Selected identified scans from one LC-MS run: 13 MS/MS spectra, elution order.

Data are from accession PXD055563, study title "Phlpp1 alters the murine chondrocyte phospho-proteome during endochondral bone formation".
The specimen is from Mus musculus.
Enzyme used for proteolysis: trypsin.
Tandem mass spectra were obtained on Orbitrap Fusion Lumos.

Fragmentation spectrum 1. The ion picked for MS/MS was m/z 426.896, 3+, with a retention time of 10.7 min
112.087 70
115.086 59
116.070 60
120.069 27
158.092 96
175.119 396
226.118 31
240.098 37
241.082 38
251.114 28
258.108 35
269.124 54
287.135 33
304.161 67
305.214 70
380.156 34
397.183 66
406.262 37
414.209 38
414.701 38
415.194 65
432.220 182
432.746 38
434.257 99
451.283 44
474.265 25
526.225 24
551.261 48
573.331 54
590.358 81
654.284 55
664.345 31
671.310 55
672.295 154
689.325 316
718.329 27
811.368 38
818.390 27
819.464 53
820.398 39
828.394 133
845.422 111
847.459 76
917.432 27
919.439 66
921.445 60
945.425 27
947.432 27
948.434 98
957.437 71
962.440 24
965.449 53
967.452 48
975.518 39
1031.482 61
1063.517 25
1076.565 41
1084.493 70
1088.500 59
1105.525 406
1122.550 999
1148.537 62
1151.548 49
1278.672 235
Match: [+304.2071]-ERQEQER
Confidence in the match: 98%
Molecular formula: C45[13C]7H88N16[15N]2O19 | Bonds covered: 5 of 6 | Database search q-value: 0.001 | Protein: Intersectin-1 (Itsn1, Q9Z0R4) | Organism: Mus musculus | Neutral mass: 1277.666 Da
Peak annotations:
112.087 Imm-R-NH3
158.092 y1-NH3
175.119 y1
287.135 y2-NH3
304.161 y2
305.214 whole tag
406.262 a1
414.209 y3-H2O
414.701 y6-NH3(2+)
415.194 y3-NH3
432.220 y3
434.257 b1
573.331 b2-NH3
590.358 b2
671.310 y5-H2O
672.295 y5-NH3
689.325 y5
819.464 a4
828.394 y6-NH3
845.422 y6
847.459 b4
975.518 b5
1278.672 parent

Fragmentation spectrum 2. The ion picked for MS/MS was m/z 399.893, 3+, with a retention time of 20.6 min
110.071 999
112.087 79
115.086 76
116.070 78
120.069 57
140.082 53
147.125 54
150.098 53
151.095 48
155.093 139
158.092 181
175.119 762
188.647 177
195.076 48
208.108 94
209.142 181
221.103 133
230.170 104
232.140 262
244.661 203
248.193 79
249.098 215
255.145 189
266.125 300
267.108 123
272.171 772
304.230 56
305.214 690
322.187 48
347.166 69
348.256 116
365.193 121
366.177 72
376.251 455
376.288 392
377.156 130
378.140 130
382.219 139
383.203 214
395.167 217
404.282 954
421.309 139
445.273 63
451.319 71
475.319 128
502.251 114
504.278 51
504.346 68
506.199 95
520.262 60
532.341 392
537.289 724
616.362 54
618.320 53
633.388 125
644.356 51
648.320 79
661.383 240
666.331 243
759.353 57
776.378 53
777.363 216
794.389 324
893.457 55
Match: [+304.2071]-VQEHQPR
Confidence in the match: 98%
Molecular formula: C45[13C]7H85N15[15N]2O15 | Bonds covered: 5 of 6 | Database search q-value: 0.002 | Protein: Serine incorporator 3 (Serinc3, Q9QZI9) | Organism: Mus musculus | Neutral mass: 1196.657 Da
Peak annotations:
110.071 Imm-H
112.087 Imm-R-NH3
158.092 y1-NH3
175.119 y1
249.098 internal EH-H2O
255.145 y2-NH3
266.125 internal HQ
267.108 internal EH
272.171 y2
305.214 whole tag
376.288 a1
377.156 internal QEH-H2O
382.219 y3-H2O
383.203 y3-NH3
395.167 internal QEH
404.282 b1
504.346 a2
520.262 y4-NH3
532.341 b2
537.289 y4
633.388 a3
644.356 b3-NH3
648.320 y5-H2O
661.383 b3
666.331 y5
776.378 y6-H2O
777.363 y6-NH3
794.389 y6

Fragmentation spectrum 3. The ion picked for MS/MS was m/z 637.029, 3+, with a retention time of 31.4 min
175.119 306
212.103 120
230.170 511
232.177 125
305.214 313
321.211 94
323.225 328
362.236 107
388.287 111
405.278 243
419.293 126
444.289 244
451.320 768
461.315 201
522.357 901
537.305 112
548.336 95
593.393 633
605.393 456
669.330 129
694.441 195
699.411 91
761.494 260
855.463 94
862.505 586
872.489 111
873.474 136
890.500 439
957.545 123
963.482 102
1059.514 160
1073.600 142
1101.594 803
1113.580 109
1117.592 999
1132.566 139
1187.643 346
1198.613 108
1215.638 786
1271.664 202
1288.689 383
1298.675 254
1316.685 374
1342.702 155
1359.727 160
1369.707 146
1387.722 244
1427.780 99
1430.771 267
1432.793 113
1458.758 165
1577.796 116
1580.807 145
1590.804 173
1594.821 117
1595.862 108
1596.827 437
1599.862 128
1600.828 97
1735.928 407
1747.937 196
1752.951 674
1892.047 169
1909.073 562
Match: [+304.2071]-RPSASSPNNTAAK[+304.2071]
Confidence in the match: 99%
Molecular formula: C68[13C]14H139N21[15N]4O26 | Bonds covered: 7 of 12 | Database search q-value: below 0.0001 | Protein: Lysine-specific demethylase PHF2 (Phf2, Q9WTU0) | Organism: Mus musculus | Neutral mass: 1908.065 Da
Peak annotations:
305.214 whole tag
451.320 y1
461.315 b1
522.357 y2
593.393 y3
694.441 y4
699.411 b4-NH3
862.505 a6
872.489 b6-H2O
873.474 b6-NH3
890.500 b6
1073.600 a8
1101.594 b8
1187.643 a9
1198.613 b9-NH3
1215.638 b9
1288.689 a10
1298.675 b10-H2O
1316.685 b10
1359.727 a11
1369.707 b11-H2O
1387.722 b11
1430.771 a12
1458.758 b12
1909.073 parent

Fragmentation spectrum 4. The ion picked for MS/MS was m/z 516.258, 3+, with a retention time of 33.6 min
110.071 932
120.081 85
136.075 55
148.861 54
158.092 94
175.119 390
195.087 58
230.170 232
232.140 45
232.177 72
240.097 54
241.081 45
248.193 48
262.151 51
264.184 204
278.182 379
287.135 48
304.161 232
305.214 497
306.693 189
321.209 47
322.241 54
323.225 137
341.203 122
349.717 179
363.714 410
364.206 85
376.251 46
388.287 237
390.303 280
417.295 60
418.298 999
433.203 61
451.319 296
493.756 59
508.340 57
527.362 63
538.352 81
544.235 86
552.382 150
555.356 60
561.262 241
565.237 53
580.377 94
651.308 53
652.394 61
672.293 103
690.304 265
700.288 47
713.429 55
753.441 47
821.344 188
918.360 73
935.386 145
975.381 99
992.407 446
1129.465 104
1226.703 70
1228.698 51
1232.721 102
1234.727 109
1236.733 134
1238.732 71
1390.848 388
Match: [+304.2071]-LHGNMEQEER
Confidence in the match: 99%
Molecular formula: C57[13C]7H104N18[15N]2O22S | Bonds covered: 9 of 9 | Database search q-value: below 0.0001 | Protein: ATP-dependent DNA helicase DDX31 (Ddx31, Q6NZQ2) | Organism: Mus musculus | Neutral mass: 1545.752 Da
Peak annotations:
110.071 Imm-H
158.092 y1-NH3
175.119 y1
195.087 internal HG
278.182 b2(2+)
287.135 y2-NH3
304.161 y2
305.214 whole tag
306.693 b3(2+)
363.714 b4(2+)
390.303 a1
418.298 b1
433.203 y3
493.756 b6(2+)
527.362 a2
544.235 y4-NH3
555.356 b2
561.262 y4
565.237 y9(2+)
672.293 y5-H2O
690.304 y5
821.344 y6
918.360 y7-NH3
935.386 y7
975.381 y8-NH3
992.407 y8
1129.465 y9

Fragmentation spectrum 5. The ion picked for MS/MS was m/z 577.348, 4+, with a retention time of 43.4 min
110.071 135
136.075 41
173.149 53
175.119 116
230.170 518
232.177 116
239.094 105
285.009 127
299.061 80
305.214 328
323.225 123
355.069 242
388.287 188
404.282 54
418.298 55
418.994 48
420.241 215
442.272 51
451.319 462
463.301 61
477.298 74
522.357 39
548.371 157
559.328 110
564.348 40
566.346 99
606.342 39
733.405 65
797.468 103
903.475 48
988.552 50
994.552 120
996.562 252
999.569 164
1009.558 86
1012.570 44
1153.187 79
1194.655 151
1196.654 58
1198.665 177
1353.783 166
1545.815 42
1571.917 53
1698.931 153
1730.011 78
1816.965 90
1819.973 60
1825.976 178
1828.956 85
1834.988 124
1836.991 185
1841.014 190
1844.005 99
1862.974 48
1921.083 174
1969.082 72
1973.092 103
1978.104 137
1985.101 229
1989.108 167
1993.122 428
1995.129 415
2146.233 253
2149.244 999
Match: [+304.2071]-DK[+304.2071]TPEEK[+304.2071]DK[+304.2071]
Confidence in the match: 90%
Molecular formula: C77[13C]28H176N16[15N]8O31 | Bonds covered: 5 of 8 | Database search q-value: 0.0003 | Protein: Microtubule-associated protein 1A (Map1a, Q9QYR6) | Organism: Mus musculus | Neutral mass: 2305.363 Da
Peak annotations:
305.214 whole tag
420.241 b1
451.319 y1
477.298 b3(2+)
564.348 y4(2+)
566.346 y2
1353.783 y6

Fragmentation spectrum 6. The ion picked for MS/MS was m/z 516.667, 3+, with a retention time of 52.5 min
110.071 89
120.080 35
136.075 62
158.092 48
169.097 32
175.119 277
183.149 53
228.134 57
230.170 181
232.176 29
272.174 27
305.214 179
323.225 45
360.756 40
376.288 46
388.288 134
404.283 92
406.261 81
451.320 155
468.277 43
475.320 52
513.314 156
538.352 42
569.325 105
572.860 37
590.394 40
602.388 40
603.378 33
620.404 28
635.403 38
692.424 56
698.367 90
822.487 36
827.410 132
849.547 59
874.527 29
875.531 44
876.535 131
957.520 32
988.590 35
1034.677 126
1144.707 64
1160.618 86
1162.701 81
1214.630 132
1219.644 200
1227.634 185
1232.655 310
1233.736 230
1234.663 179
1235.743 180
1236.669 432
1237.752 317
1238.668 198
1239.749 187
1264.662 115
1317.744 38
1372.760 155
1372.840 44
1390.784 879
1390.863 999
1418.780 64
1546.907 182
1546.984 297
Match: [+304.2071]-VAQK[+304.2071]PALGR
Confidence in the match: 90%
Molecular formula: C57[13C]14H124N16[15N]4O17 | Bonds covered: 6 of 8 | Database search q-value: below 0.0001 | Protein: Synaptopodin (Synpo, Q8CC35) | Organism: Mus musculus | Neutral mass: 1546.979 Da
Peak annotations:
158.092 y1-NH3
175.119 y1
305.214 whole tag
376.288 a1
404.283 b1
475.320 b2
513.314 y5
572.860 y8(2+)
602.388 b6(2+)
603.378 b3
1144.707 y8

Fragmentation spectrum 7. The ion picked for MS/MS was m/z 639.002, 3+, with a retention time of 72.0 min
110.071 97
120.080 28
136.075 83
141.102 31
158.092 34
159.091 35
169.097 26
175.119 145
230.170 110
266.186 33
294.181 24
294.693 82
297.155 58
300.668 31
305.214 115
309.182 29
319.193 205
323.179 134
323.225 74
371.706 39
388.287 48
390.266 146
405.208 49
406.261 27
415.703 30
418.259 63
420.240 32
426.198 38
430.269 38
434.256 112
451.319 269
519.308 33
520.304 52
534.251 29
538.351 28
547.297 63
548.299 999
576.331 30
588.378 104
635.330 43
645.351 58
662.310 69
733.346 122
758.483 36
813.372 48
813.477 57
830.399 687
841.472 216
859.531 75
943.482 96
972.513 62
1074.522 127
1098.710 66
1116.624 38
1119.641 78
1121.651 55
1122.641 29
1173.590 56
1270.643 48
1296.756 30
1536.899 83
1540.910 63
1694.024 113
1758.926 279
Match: [+304.2071]-ENPPVMLPAQETER
Confidence in the match: 99%
Molecular formula: C76[13C]7H136N20[15N]2O27S | Bonds covered: 12 of 13 | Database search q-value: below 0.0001 | Protein: Chaperone Ric-8A (Ric8a, Q3TIR3) | Organism: Mus musculus | Neutral mass: 1913.984 Da
Peak annotations:
141.102 internal PA-CO
158.092 y1-NH3
169.097 internal PA
175.119 y1
294.181 internal PPV
297.155 internal PAQ
305.214 whole tag
405.208 y3
406.261 a1
415.703 y7(2+)
426.198 internal PAQE
434.256 b1
520.304 a2
534.251 y4
548.299 b2
645.351 b3
662.310 y5
733.346 y6
813.372 y7-NH3
813.477 a5
830.399 y7
841.472 b5
943.482 y8
972.513 b6
1074.522 y9
1173.590 y10
1270.643 y11

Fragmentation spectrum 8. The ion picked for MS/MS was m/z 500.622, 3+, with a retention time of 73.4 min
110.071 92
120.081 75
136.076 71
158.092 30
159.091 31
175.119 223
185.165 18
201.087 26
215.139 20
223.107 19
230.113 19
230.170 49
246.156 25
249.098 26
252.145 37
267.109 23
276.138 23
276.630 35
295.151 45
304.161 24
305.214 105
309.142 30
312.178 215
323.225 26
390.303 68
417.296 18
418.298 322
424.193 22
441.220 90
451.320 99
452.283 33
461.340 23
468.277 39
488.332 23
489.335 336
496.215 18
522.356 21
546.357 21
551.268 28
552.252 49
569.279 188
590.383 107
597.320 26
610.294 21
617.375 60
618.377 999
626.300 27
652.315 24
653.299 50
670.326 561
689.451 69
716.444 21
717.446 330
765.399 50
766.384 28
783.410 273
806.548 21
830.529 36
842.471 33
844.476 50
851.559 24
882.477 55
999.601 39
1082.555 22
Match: [+304.2071]-LAEVLTQEHR
Confidence in the match: 99%
Molecular formula: C59[13C]7H111N17[15N]2O20 | Bonds covered: 9 of 9 | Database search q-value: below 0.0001 | Protein: Nucleolar protein 6 (Nol6, Q8R5K4) | Organism: Mus musculus | Neutral mass: 1498.844 Da
Peak annotations:
110.071 Imm-H
158.092 y1-NH3
175.119 y1
201.087 internal AE
215.139 internal LT
230.113 internal TQ
249.098 internal EH-H2O
267.109 internal EH
276.138 y4-H2O(2+)
276.630 y4-NH3(2+)
295.151 y2-NH3
305.214 whole tag
312.178 y2
390.303 a1
418.298 b1
424.193 y3-NH3
441.220 y3
461.340 a2
489.335 b2
496.215 internal TQEH
551.268 y4-H2O
552.252 y4-NH3
569.279 y4
590.383 a3
618.377 b3
652.315 y5-H2O
653.299 y5-NH3
670.326 y5
689.451 a4
717.446 b4
765.399 y6-H2O
766.384 y6-NH3
783.410 y6
830.529 b5
882.477 y7
1082.555 y9

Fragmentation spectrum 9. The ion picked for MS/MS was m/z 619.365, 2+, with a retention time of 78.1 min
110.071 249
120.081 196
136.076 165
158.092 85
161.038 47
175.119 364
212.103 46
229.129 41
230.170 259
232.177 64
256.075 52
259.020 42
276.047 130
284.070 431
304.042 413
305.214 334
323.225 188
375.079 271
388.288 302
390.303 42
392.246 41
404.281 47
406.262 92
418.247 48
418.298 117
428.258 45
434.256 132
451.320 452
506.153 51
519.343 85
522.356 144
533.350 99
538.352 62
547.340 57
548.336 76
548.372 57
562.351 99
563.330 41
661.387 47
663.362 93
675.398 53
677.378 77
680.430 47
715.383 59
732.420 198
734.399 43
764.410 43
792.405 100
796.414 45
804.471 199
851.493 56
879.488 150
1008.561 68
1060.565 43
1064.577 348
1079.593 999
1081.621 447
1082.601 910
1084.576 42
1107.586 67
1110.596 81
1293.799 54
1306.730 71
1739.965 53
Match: [+304.2071]-ELQGFIAR
Confidence in the match: 99%
Molecular formula: C50[13C]7H93N13[15N]2O15 | Bonds covered: 6 of 7 | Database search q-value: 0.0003 | Protein: Conserved oligomeric Golgi complex subunit 5 (Cog5, Q8C0L8) | Organism: Mus musculus | Neutral mass: 1236.715 Da
Peak annotations:
120.081 Imm-F
158.092 y1-NH3
175.119 y1
229.129 y2-NH3
305.214 whole tag
406.262 a1
434.256 b1
519.343 a2
547.340 b2
563.330 y5
675.398 b3
732.420 b4
804.471 y7
851.493 a5
879.488 b5

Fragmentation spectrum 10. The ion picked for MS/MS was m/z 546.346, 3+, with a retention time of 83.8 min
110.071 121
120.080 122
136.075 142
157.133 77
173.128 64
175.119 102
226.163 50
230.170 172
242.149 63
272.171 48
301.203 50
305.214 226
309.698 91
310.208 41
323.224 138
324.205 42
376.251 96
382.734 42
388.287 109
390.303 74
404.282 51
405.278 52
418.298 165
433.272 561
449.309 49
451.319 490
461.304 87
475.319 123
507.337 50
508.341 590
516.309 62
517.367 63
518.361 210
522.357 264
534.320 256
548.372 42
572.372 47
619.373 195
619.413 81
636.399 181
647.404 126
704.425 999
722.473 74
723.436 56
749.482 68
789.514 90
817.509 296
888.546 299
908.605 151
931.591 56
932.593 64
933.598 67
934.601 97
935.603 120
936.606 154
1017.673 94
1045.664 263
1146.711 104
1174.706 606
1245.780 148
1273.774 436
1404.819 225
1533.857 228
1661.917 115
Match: [+304.2071]-QTIGLALQGK[+304.2071]
Confidence in the match: 99%
Molecular formula: C61[13C]14H131N15[15N]4O20 | Bonds covered: 9 of 9 | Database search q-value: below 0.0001 | Protein: Probable ATP-dependent RNA helicase DDX10 (Ddx10, Q80Y44) | Organism: Mus musculus | Neutral mass: 1636.016 Da
Peak annotations:
226.163 y1(2+)
242.149 internal LQ
305.214 whole tag
405.278 a1
433.272 b1
451.319 y1
508.341 y2
516.309 b2-H2O
534.320 b2
619.373 y3-NH3
619.413 a3
636.399 y3
647.404 b3
704.425 b4
749.482 y4
789.514 a5
817.509 b5
888.546 b6
933.598 y6

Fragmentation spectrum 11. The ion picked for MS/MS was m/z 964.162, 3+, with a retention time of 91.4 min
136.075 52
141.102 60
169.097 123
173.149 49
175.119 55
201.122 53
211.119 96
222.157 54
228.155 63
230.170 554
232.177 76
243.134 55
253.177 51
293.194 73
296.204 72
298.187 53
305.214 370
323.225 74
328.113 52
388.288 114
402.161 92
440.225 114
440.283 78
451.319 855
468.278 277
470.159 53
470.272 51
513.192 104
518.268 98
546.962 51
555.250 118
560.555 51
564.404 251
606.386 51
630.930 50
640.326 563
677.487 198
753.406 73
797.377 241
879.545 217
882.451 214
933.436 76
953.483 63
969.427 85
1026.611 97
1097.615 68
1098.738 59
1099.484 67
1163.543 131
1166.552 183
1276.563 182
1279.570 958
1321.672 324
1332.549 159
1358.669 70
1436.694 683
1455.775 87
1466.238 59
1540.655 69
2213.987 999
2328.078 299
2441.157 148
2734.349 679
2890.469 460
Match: [+304.2071]-YGDLEARPDDGQNEFSDIIK[+304.2071]
Confidence in the match: 99%
Molecular formula: C114[13C]14H198N28[15N]4O43 | Bonds covered: 12 of 19 | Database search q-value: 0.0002 | Neutral mass: 2889.464 Da
Peak annotations:
136.075 Imm-Y
243.134 internal LE
305.214 whole tag
328.113 internal PDD
440.225 internal ARPD
451.319 y1
468.278 b1
470.272 internal LEAR
513.192 internal PDDGQ
564.404 y2
640.326 b3
677.487 y3
753.406 b4
879.545 y5
882.451 b5
953.483 b6
1026.611 y6
1321.672 b9
1436.694 b10
2213.987 b17
2890.469 parent

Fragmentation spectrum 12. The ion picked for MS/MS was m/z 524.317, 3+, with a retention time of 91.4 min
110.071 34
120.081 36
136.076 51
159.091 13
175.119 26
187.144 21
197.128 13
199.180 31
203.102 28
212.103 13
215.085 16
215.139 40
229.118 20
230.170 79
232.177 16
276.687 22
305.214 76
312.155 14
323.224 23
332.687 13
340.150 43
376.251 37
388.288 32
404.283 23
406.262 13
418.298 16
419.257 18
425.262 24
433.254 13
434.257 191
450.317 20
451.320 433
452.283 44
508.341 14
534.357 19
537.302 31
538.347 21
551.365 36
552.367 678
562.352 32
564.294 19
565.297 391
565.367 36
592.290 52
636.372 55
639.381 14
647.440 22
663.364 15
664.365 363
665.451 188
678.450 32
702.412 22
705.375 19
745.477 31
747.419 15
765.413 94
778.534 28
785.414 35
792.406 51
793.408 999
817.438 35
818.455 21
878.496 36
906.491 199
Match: [+304.2071]-EMVEIITK[+304.2071]
Confidence in the match: 99%
Molecular formula: C58[13C]14H125N11[15N]4O20S | Bonds covered: 7 of 7 | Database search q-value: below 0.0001 | Protein: Mitochondrial-processing peptidase subunit alpha (Pmpca, Q9DC61) | Organism: Mus musculus | Neutral mass: 1569.929 Da
Peak annotations:
187.144 internal IT-CO
197.128 internal IT-H2O
215.139 internal IT
229.118 internal VE
276.687 y2(2+)
305.214 whole tag
406.262 a1
434.257 b1
451.320 y1
534.357 y2-H2O
537.302 a2
552.367 y2
565.297 b2
636.372 a3
647.440 y3-H2O
664.365 b3
665.451 y3
765.413 a4
778.534 y4
793.408 b4
878.496 a5
906.491 b5

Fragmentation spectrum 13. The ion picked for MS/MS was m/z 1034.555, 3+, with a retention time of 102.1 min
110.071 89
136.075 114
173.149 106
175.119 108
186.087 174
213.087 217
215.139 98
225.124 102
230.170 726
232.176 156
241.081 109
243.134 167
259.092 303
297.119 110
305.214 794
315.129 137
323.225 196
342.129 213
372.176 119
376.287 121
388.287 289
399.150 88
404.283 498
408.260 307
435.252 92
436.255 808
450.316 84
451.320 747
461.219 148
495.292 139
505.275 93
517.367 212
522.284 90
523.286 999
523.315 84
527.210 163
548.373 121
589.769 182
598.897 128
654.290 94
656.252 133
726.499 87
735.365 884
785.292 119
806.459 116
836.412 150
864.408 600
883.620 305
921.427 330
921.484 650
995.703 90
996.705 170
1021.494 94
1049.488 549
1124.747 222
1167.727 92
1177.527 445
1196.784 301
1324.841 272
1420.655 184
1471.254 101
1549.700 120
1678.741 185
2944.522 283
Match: [+304.2071]-MSPDEGQEELEEVQAELK[+304.2071]K[+304.2071]
Confidence in the match: 99%
Molecular formula: C115[13C]21H224N26[15N]6O46S | Bonds covered: 14 of 18 | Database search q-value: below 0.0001 | Protein: Putative divalent cation/proton antiporter TMEM165 (Tmem165, P52875) | Organism: Mus musculus | Neutral mass: 3100.643 Da
Peak annotations:
186.087 internal GQ
213.087 internal PD
215.139 internal EL-CO
225.124 internal EL-H2O
241.081 internal EE-H2O
243.134 internal EL
259.092 internal EE
297.119 internal EGQ-H2O
305.214 whole tag
315.129 internal EGQ
342.129 internal PDE
372.176 internal EEL
399.150 internal PDEG
408.260 a1
436.255 b1
451.320 y1
495.292 a2
505.275 b2-H2O
523.286 b2
527.210 internal PDEGQ
598.897 y5(2+)
656.252 internal PDEGQE
735.365 b4
836.412 a5
864.408 b5
883.620 y2
921.427 b6
996.705 y3
1021.494 a7
1049.488 b7
1196.784 y5
1324.841 y6
1420.655 b10
1549.700 b11
1678.741 b12